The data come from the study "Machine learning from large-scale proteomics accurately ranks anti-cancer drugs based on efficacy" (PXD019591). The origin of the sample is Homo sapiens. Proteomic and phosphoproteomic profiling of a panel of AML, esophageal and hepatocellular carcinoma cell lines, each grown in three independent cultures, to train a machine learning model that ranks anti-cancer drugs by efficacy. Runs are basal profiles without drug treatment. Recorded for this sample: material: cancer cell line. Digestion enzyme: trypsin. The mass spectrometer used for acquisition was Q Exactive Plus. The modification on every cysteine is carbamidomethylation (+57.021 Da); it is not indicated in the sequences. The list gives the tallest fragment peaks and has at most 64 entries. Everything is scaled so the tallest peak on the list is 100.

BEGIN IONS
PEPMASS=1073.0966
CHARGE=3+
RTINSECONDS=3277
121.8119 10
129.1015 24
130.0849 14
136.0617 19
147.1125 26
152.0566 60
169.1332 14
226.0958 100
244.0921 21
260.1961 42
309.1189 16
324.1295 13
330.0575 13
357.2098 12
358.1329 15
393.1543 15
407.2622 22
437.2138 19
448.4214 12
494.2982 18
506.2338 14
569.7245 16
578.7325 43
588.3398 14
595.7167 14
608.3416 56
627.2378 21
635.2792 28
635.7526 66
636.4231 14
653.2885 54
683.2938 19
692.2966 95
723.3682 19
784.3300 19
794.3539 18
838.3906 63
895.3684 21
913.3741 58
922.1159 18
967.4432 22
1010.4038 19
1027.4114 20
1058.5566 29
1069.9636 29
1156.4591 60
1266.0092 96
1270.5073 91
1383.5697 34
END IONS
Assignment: EGHSLEMENENLVENGADS[Phospho]DEDDNSFLK
ID confidence: secure
Alternatives: none found
Chemical formula: C127H194N35O59PS
Monoisotopic mass: 3216.2714 Da
Matched intensity: 66%
Backbone bonds with an ion: 16 of 27
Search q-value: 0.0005
From protein: LIM domain and actin-binding protein 1 (LIMA1, Q9UHB6)
Taxon: Homo sapiens
Measured neutral mass: 3216.268 Da
Peaks accounted for: 129.1015 y1-H2O; 130.0849 y1-NH3; 147.1125 y1; 244.0921 int. EN; 260.1961 y2; 324.1295 b3; 358.1329 int. NEN; 393.1543 b4-H2O; 407.2622 y3; 494.2982 y4; 506.2338 b5-H2O; 569.7245 b10-H2O²⁺; 578.7325 b10²⁺; 608.3416 y5; 627.2378 b11-NH3²⁺; 635.2792 b6-H2O; 635.7526 b11²⁺; 653.2885 b6; 683.2938 b12-H2O²⁺; 692.2966 b12²⁺; 723.3682 y6; 784.3300 b7; 838.3906 y7; 895.3684 b8-H2O; 913.3741 b8; 967.4432 y8; 1027.4114 b9; 1156.4591 b10; 1270.5073 b11; 1383.5697 b12